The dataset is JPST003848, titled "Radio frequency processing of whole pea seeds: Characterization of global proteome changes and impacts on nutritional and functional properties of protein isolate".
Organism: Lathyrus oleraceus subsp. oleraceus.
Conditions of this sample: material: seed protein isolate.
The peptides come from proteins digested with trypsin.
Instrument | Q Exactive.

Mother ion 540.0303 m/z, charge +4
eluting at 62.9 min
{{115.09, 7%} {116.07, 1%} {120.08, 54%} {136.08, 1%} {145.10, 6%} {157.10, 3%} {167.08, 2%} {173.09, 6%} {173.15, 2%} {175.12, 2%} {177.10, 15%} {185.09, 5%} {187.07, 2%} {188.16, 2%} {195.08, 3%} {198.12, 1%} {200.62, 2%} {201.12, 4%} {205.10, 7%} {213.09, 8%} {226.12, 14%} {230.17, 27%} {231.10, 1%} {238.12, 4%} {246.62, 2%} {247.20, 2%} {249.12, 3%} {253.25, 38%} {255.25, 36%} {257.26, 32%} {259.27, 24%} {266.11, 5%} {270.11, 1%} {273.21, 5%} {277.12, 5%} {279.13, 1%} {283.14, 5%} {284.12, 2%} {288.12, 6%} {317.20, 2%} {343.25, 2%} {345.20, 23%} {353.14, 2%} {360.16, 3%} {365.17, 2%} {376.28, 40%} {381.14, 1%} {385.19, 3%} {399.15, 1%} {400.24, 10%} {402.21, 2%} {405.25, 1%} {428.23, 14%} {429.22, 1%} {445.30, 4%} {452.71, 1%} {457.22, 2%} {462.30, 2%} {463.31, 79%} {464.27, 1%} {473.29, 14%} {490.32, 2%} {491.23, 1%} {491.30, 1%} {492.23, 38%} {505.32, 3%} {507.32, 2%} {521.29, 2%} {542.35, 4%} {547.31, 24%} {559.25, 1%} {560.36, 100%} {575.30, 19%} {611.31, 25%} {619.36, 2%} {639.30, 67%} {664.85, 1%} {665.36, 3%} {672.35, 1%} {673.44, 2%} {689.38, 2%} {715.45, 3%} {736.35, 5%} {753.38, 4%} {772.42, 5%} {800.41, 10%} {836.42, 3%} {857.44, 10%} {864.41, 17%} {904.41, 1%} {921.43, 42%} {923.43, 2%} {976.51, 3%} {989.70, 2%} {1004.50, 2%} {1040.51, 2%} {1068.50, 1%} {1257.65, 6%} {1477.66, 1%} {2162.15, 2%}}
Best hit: [TMT6plex]-DM[Oxidation]FPQGFETADLPSK[TMT6plex] [near certain]
PTMs: a TMT 6/10/11-plex tag on the N-terminus, oxidation on M2 and a TMT 6/10/11-plex tag on K15
Monoisotopic mass: 2156.0866 Da
Error: +2.6 ppm
Bond coverage: 11 of 14
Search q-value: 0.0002
Taxon: Pisum sativum
Residues whose order the peaks leave open: E8-D11
Peaks accounted for: 560.36 = y3, 463.31 = y2, 639.30 = b3, 120.08 = Imm-F, 921.43 = b6, 376.28 = y1, 492.23 = b2, 230.17 = intact tag, 611.31 = a3, 345.20 = b1, 575.30 = b3-CH4SO, 864.41 = b5, 177.10 = internal GF-CO, 428.23 = b2-CH4SO, 226.12 = internal PQ, 857.44 = b6-CH4SO, 800.41 = b5-CH4SO, 213.09 = internal ET-H2O, 205.10 = internal GF, 288.12 = internal TAD, 145.10 = internal TA-CO, 173.09 = internal TA, 277.12 = internal FE, 185.09 = internal PS, 283.14 = internal PQG, 736.35 = b4, 542.35 = y3-H2O, 445.30 = y2-H2O, 157.10 = internal PS-CO, 249.12 = internal FE-CO, 836.42 = a5, 167.08 = internal PS-H2O, 187.07 = internal AD, 317.20 = a1, 673.44 = y4, 1040.51 = a7, 1004.50 = b7-CH4SO, 1068.50 = b7, 904.41 = b6-NH3, 672.35 = b4-CH4SO, 198.12 = internal PQ-CO, 559.25 = internal PQGFE, 231.10 = internal ET, 270.11 = internal TAD-H2O